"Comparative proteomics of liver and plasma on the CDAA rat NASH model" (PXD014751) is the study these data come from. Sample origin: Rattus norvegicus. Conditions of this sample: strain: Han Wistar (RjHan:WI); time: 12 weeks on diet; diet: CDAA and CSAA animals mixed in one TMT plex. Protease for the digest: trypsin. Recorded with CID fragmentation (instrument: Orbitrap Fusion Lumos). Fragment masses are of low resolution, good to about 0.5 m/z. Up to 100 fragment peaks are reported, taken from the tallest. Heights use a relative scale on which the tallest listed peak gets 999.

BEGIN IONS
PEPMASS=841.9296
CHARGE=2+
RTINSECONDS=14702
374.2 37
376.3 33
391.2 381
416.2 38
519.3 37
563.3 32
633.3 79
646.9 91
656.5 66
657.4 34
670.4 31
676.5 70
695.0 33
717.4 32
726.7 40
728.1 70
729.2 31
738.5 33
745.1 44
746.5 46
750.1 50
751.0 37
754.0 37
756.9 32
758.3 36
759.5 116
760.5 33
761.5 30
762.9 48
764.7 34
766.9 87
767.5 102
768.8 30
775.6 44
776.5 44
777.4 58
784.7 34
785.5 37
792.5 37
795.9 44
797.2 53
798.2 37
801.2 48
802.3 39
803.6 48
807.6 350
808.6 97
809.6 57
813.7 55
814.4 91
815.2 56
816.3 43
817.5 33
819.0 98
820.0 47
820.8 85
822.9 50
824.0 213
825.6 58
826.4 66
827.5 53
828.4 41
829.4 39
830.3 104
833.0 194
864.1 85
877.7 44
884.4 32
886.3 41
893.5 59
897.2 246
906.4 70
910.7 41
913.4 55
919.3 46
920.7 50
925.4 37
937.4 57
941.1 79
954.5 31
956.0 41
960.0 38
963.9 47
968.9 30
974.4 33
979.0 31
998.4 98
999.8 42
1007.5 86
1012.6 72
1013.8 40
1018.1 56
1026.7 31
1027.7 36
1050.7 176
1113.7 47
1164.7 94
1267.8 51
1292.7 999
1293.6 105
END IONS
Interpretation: [TMT6plex]-WFLTC[Carbamidomethyl]INQPQF, near certain
Modified residues: a TMT 6/10/11-plex tag on the N-terminus and carbamidomethylation on C5
Bonds covered: 8 of 10
Observed mass: 1681.845 Da
Termini: one end was not made by the enzyme
Order not fixed by the main ion series: P9-F11
What each peak is: 374.2 [y3-NH3+], 391.2 [y3+], 519.3 [y4+], 563.3 [b2+], 633.3 [y5+], 676.5 [b3+], 746.5 [y6+], 759.5 [b4-H2O+], 760.5 [b4-H2O+ 13C], 777.4 [b4+], 833.0 [p-H2O++], 906.4 [y7+], 1007.5 [y8+], 1050.7 [b6+], 1164.7 [b7+], 1267.8 [y10+], 1292.7 [b8+], 1293.6 [b8+ 13C]